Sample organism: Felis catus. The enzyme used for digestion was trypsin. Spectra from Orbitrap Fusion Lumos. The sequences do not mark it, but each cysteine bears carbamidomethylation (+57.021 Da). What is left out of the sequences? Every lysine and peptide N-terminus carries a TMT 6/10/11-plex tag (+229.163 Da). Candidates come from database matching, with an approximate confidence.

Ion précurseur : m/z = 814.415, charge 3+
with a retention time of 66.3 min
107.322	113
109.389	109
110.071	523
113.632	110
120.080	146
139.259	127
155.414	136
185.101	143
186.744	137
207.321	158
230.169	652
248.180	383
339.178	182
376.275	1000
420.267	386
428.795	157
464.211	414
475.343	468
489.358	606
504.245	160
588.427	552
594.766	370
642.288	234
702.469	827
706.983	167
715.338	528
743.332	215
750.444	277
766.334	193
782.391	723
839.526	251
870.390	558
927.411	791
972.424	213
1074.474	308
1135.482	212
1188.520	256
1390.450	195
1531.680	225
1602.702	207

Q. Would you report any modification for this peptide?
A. Nope.

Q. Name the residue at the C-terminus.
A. Lysine (K).

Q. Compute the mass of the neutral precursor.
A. The calculation (m/z − 1.00728) × 3 returns 2440.223 Da.

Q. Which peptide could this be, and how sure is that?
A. HCDEVGFNVDEAHNIVK
Posterior probability: 0.99

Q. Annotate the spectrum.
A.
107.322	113 none
109.389	109 none
110.071	523 Imm-H
113.632	110 none
120.080	146 Imm-F
139.259	127 none
155.414	136 none
185.101	143 none
186.744	137 none
207.321	158 none
230.169	652 cleaved tag
248.180	383 none
339.178	182 none
376.275	1000 y1
420.267	386 y5^2+
428.795	157 none
464.211	414 b6^2+
475.343	468 y2
489.358	606 none
504.245	160 none
588.427	552 y3
594.766	370 b8^2+
642.288	234 b3
702.469	827 y4
706.983	167 none
715.338	528 none
743.332	215 none
750.444	277 none
766.334	193 b11^2+
782.391	723 none
839.526	251 y5
870.390	558 b5
927.411	791 b6
972.424	213 none
1074.474	308 b7
1135.482	212 none
1188.520	256 b8
1390.450	195 none
1531.680	225 b11
1602.702	207 b12

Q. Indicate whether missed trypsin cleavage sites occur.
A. Missed cleavages: none.

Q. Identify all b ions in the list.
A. b3, b5, b6, b7, b8, b11 and b12.

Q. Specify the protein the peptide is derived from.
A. Dynein light chain Tctex-type 3 (DYNLT3, A0ABI7VVF4), residues 44 to 60.

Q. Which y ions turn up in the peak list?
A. y1, y2, y3, y4 and y5.